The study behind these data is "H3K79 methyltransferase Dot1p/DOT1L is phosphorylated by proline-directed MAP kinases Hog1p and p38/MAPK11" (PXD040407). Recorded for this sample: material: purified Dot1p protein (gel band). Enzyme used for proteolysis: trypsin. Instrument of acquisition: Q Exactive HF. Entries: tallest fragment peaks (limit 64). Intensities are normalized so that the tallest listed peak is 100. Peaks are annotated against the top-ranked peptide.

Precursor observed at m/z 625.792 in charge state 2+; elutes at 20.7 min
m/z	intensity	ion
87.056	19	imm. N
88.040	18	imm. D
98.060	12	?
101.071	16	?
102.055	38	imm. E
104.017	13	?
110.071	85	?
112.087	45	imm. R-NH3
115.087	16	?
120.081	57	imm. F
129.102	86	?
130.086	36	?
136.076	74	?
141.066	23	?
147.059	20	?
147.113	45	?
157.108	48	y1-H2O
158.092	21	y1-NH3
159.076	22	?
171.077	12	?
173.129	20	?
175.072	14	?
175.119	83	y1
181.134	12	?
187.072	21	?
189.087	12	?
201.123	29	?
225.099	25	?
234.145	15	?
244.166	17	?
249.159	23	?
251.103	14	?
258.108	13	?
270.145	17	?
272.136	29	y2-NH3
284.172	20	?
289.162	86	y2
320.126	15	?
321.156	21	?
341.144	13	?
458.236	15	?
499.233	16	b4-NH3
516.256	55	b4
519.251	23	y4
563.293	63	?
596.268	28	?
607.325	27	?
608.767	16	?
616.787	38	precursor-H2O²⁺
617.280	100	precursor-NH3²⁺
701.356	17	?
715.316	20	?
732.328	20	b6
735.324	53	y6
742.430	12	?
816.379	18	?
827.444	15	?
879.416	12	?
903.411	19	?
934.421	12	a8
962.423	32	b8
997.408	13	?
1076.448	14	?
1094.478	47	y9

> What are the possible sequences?
RPFDSETENR
How sure: very high, 99%

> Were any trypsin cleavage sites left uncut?
There are none.